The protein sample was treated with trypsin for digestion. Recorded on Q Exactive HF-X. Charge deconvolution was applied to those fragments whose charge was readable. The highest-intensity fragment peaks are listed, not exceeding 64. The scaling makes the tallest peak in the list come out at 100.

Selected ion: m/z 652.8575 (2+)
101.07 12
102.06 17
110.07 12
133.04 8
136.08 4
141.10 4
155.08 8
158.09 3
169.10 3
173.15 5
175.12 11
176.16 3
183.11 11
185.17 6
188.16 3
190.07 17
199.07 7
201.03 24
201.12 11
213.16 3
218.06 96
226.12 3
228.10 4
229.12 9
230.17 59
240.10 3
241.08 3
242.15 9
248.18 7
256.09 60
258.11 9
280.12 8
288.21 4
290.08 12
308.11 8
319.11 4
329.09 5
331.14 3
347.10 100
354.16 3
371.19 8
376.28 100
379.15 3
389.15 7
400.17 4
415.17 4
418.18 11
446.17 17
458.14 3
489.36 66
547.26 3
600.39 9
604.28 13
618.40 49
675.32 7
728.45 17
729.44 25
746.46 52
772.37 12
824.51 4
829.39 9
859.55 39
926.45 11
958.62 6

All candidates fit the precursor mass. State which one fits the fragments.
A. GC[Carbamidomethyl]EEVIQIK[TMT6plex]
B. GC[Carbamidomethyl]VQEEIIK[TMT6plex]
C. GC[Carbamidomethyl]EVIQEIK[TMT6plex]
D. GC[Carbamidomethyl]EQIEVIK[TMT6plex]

GC[Carbamidomethyl]EVIQEIK[TMT6plex], candidate C.

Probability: 0.99
Fragment assignments:
| m/z | ion |
|---|---|
| 101.07 | immonium Q |
| 102.06 | immonium E |
| 133.04 | immonium C(cam) |
| 185.17 | internal-VI-CO |
| 190.07 | a2 |
| 201.12 | internal-EV-CO |
| 213.16 | internal-VI |
| 218.06 | b2 |
| 229.12 | internal-EV |
| 230.17 | tag ion |
| 240.10 | internal-QE-H2O |
| 242.15 | internal-IQ |
| 258.11 | internal-QE |
| 290.08 | internal-C[Carbamidomethyl]E |
| 319.11 | a3 |
| 329.09 | b3-H2O |
| 347.10 | b3 |
| 371.19 | internal-IQE |
| 376.28 | y1 |
| 389.15 | internal-C[Carbamidomethyl]EV |
| 418.18 | a4 |
| 446.17 | b4 |
| 489.36 | y2 |
| 600.39 | y3-H2O |
| 618.40 | y3 |
| 728.45 | y4-H2O |
| 729.44 | y4-NH3 |
| 746.46 | y4 |
| 859.55 | y5 |
| 958.62 | y6 |